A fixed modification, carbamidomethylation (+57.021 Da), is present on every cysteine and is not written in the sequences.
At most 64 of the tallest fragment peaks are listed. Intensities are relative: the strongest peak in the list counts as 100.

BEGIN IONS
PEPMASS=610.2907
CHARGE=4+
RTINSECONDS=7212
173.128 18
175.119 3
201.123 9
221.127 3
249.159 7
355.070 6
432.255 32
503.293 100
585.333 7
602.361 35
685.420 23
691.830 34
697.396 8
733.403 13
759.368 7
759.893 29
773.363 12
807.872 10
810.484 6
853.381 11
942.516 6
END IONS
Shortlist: {"TVDGLKTGHTDEAGYCMVASAVR": 0.90}
PTMs: only the fixed ones
Share of listed intensity explained: 73%
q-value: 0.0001
Taxon: Pseudomonas putida
Order not shown by the fragments: T1-V2, D3-G14, S20-V22
What each peak is: a2 (173.13), y1 (175.12), b2 (201.12), y4 (432.26), y5 (503.29), y6-NH3 (585.33), y6 (602.36), b14^2+ (691.83), y7 (733.40), b15^2+ (773.36), b16^2+ (853.38)

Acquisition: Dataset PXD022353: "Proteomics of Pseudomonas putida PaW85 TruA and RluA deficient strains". Source organism: Pseudomonas putida KT2440. Experimental condition: strain: PaW85 (KT2440 isogenic); material: whole cells; genotype: wild type; medium: M9 glucose + casamino acids; time: mid-log phase. Digestion: trypsin. The instrument used was LTQ Orbitrap XL.